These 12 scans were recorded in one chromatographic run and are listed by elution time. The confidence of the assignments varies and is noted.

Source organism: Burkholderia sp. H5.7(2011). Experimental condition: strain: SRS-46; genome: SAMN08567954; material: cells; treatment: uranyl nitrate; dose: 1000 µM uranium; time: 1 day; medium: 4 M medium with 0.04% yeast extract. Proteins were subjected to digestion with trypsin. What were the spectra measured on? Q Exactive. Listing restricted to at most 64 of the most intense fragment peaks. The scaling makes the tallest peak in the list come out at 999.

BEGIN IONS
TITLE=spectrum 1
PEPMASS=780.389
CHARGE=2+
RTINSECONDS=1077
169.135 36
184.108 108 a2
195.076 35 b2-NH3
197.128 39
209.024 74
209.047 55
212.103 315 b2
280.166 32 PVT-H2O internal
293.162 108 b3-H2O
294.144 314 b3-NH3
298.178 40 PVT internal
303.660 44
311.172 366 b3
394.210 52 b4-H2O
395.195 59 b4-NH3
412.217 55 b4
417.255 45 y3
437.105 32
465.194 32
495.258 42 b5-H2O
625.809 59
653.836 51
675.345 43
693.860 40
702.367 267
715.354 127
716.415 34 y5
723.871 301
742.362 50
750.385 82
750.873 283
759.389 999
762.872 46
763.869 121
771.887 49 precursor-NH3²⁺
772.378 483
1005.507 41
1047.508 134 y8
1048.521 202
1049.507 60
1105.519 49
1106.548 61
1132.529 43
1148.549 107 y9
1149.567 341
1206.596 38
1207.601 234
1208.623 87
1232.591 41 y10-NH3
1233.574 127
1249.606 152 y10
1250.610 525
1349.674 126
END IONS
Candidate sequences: {"NPVTTGC[+57.0215]NQK[+43.0058]NRK": "probable, 85%"}
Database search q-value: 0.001

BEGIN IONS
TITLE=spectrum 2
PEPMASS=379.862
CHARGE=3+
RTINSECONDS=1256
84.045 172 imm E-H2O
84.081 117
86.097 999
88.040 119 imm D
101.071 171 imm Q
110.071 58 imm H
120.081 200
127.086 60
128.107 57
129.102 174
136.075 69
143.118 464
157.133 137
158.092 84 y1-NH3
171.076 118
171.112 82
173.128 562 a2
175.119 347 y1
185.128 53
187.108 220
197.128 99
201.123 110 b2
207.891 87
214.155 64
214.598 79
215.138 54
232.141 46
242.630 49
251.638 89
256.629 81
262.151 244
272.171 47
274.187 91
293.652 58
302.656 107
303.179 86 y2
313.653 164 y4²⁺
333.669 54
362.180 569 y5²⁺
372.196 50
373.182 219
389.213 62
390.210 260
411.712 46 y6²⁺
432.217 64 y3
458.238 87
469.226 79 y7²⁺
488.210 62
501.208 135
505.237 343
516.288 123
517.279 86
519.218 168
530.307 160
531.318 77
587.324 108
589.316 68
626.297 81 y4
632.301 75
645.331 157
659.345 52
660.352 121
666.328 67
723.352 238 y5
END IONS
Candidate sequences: {"TVDVPH[+57.0215]EQR": "likely, 70%"}

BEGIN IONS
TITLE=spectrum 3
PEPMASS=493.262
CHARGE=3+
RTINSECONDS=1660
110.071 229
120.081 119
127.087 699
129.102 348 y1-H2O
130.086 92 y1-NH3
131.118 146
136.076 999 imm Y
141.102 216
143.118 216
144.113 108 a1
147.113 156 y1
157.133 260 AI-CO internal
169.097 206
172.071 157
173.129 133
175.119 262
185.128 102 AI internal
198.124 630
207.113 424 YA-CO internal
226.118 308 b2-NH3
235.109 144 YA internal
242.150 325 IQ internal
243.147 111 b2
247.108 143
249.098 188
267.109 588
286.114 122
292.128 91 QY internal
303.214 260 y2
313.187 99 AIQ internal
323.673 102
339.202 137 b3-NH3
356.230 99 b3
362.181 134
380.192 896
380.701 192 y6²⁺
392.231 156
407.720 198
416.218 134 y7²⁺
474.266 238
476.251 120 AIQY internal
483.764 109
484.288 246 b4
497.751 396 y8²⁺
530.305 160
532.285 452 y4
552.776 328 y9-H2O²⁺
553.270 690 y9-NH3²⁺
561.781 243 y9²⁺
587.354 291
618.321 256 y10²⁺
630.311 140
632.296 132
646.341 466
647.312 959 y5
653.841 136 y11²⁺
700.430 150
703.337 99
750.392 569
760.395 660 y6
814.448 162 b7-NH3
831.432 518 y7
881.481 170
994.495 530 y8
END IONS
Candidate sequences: {"[+43.0058]-KAIQYAIDNDRK": "possible, 45%", "K[+43.0058]AIQYAIDNDRK": "possible, 45%"}
Positional isomers that this scan does not fully resolve.

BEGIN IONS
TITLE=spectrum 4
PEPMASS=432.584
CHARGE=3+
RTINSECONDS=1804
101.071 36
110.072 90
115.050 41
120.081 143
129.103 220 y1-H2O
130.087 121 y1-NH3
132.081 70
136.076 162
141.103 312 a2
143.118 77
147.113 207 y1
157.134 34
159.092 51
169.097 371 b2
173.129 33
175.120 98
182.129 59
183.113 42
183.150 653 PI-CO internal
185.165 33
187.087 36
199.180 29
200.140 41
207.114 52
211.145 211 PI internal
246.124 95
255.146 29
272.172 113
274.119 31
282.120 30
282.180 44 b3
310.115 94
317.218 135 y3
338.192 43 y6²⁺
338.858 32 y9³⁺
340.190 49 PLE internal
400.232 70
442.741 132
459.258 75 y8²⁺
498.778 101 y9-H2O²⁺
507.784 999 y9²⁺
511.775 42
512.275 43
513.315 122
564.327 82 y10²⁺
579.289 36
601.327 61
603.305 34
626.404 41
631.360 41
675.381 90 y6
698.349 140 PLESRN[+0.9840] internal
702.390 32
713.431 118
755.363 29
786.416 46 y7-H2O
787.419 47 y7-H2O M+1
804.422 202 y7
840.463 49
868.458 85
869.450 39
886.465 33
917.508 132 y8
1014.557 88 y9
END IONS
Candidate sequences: {"APIPLESRN[+0.9840]GLK": "confident, 98%"}
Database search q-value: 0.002

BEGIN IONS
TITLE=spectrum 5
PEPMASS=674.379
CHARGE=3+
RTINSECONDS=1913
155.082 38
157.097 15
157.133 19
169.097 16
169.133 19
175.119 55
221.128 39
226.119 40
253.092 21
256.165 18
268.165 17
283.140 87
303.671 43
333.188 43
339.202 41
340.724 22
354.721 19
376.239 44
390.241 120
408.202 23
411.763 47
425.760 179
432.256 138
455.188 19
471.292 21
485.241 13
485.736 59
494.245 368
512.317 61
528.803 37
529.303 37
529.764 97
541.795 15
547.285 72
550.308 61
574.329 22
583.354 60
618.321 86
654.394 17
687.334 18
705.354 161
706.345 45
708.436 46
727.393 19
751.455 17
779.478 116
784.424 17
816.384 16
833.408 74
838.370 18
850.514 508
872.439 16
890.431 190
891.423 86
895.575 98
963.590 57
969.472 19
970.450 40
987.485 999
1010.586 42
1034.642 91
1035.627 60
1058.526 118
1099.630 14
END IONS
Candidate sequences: unassigned

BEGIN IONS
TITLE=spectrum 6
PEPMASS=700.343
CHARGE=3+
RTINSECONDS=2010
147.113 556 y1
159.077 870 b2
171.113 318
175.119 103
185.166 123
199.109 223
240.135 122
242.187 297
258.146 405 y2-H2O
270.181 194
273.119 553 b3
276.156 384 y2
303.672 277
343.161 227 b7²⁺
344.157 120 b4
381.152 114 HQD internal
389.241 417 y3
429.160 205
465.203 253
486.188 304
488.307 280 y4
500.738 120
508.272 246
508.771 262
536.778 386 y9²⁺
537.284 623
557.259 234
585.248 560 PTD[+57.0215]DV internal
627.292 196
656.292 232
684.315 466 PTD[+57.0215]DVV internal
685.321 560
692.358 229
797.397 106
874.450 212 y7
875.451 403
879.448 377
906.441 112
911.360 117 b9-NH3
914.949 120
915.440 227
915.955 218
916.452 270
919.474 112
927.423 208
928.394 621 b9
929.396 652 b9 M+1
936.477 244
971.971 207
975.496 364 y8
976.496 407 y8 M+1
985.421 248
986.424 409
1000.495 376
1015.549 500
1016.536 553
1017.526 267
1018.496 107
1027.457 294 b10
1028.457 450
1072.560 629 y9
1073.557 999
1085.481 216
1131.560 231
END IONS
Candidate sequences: {"TGNAGFHQDVPTD[+57.0215]DVVIEK": "unlikely, 35%", "TGNAGFHQDVPTDD[+57.0215]VVIEK": "unlikely, 35%"}
Positional isomers that this scan does not fully resolve.

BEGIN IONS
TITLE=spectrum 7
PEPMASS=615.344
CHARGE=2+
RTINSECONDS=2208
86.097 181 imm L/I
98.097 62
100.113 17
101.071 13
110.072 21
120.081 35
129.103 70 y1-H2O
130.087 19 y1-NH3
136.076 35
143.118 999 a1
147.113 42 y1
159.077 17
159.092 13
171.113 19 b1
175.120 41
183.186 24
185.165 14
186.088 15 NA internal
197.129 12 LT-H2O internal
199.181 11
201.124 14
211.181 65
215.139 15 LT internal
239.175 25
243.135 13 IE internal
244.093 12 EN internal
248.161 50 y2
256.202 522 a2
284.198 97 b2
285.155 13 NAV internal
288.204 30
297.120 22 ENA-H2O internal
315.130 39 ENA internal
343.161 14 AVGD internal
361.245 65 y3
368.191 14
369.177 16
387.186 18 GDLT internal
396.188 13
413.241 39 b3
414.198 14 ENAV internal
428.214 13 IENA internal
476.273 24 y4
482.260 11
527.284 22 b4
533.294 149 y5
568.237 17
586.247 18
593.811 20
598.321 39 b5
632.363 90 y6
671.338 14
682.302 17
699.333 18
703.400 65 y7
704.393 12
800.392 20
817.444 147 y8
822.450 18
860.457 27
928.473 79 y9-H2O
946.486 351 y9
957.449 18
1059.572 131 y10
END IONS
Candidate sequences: {"[+57.0215]-IIENAVGDLTK": "probable, 85%"}
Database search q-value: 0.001

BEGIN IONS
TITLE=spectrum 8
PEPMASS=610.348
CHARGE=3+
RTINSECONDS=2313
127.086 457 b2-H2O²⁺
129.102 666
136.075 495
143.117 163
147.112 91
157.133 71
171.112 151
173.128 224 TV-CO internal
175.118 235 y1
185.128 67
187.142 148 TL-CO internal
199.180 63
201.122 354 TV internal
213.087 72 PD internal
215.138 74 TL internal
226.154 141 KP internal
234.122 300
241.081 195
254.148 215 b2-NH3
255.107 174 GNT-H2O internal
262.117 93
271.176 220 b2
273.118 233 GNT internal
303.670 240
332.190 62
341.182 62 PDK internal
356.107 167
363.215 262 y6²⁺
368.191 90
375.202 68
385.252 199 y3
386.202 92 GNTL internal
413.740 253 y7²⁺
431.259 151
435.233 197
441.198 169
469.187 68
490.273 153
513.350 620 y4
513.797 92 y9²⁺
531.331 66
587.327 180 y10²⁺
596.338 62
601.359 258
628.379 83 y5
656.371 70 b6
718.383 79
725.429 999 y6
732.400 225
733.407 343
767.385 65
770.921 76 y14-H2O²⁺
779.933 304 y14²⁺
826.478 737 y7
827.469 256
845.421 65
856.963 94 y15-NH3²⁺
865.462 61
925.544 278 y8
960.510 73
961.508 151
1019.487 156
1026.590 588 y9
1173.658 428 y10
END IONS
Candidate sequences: {"VK[+43.0058]GNTLFTVTPDKPLR": "probable, 85%"}

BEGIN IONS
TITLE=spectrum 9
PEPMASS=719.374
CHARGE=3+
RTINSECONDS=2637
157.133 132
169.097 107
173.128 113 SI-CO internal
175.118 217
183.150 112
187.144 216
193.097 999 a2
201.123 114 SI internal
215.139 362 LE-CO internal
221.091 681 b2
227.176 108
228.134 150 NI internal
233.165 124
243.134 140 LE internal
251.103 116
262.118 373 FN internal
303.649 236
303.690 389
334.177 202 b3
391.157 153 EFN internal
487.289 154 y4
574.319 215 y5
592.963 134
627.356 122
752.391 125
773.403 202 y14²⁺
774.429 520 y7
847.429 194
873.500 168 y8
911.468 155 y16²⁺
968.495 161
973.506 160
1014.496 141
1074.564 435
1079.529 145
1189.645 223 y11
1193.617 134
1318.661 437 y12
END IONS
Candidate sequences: {"GYLEFNIESTQVSISPDKK selected as M+1": "confident, 98%"}
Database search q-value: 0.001

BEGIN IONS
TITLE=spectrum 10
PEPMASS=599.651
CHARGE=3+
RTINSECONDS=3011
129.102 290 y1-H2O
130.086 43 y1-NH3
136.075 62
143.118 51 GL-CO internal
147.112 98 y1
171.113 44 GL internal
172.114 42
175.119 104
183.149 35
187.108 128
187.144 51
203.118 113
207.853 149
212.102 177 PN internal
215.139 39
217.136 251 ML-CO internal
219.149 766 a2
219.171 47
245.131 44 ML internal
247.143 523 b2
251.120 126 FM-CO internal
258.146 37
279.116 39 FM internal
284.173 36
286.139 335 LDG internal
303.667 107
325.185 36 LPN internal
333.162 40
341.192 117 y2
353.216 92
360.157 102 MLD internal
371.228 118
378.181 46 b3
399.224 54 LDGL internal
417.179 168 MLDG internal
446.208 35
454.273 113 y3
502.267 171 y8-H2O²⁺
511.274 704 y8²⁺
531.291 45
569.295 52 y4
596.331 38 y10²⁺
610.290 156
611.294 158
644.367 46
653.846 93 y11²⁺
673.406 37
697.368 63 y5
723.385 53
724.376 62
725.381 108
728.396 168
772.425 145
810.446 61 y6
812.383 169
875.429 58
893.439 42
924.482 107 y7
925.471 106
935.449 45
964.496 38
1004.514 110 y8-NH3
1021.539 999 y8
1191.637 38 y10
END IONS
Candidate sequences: {"VFMLDGLPNLQDLH[+57.0215]K": "likely, 75%"}

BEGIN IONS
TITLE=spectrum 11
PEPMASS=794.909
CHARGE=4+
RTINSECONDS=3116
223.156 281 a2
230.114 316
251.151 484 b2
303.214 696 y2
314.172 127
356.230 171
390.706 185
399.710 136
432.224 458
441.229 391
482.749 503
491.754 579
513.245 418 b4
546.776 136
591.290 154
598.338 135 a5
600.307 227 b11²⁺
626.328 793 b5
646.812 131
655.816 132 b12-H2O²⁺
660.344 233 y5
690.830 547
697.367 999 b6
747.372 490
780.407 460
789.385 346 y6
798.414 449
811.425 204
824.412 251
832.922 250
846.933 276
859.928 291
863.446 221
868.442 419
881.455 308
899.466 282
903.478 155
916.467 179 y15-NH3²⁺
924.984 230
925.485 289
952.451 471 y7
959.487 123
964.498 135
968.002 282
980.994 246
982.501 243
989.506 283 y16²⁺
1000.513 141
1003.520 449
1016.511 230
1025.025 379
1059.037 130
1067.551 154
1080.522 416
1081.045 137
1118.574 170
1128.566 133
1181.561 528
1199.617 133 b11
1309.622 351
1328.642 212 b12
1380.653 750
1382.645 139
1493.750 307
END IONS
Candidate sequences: {"HLFDIAVSTQSEWAK[+14.0157]VAQAQYEQNDKR": "unlikely, 30%"}

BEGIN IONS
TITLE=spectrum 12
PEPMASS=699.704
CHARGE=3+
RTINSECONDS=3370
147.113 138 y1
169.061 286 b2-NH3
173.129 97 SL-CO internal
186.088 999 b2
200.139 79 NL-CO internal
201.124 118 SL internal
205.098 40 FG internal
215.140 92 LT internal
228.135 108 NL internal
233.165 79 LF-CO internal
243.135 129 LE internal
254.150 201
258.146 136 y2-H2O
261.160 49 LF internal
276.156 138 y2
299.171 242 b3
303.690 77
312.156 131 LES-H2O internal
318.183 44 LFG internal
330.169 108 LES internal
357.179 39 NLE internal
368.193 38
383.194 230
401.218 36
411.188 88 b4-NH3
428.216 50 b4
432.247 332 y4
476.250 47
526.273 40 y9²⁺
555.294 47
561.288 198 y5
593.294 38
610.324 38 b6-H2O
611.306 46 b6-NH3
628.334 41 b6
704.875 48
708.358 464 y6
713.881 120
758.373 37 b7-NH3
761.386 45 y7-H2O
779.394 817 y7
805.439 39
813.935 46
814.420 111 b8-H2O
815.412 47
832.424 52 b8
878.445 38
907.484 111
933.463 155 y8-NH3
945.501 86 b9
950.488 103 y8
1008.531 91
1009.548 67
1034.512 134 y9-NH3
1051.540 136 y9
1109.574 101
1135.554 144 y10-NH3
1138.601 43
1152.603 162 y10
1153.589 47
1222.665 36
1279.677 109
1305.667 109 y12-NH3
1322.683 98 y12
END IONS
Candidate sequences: {"ANLESLFGLTTK[+43.0058]AFEGVEK": "probable, 90%"}
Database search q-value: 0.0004